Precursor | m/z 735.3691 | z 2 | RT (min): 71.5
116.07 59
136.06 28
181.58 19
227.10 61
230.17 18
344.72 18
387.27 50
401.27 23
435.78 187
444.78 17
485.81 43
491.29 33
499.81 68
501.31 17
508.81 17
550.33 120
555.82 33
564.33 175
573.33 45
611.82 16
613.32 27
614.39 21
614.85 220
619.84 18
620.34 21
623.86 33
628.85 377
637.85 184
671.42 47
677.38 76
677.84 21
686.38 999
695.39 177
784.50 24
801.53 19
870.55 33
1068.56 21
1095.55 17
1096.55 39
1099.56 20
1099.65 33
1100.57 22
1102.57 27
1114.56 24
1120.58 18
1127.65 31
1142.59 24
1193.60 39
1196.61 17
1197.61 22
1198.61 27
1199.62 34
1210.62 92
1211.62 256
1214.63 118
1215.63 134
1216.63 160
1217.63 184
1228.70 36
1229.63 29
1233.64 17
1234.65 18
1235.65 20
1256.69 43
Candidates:
  [TMTpro]-GRLGLS[Phospho]QEEP: 0.99
Elemental formula: C53[13C]7H102N15[15N]2O23P; Precursor error: -0.8 ppm; Share of listed intensity explained: 46%; Backbone bonds with an ion: 3 of 9; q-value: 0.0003; From protein: Maspardin (Spg21, Q9CQC8); Residues: 299-308; Precursor neutral mass: 1468.724 Da
Peak labels:
  116.07 y1 +P
  801.53 b5
  401.27 b5^2
  613.32 b8^2 +S[Phospho]QE
  677.84 b9^2 +E
  227.10 y2-H2O
  501.31 b2-NH3
  614.39 b3-NH3
  671.42 b4-NH3
  784.50 b5-NH3
  870.55 b6-H3PO4
  435.78 b6-H3PO4^2
  499.81 b7-H3PO4^2
  1127.65 b8-H3PO4
  564.33 b8-H3PO4^2
  1256.69 b9-H3PO4
  628.85 b9-H3PO4^2
  686.38 precursor-H3PO4^2

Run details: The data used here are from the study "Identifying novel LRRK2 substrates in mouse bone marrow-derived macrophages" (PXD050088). The sample was prepared from Mus musculus. The study asks how the Parkinson's disease-linked LRRK2 G2019S variant, and a kinase-dead D1994A mutant, change LRRK2 substrate phosphorylation in mouse bone marrow-derived macrophages after lysosomal damage. Wild-type and mutant macrophages, untreated or treated with LLOMe, were compared by TMTpro 16-plex proteomics and phosphoproteomics with four replicates per condition. The digesting enzyme was trypsin. Measured on Orbitrap Eclipse (HCD).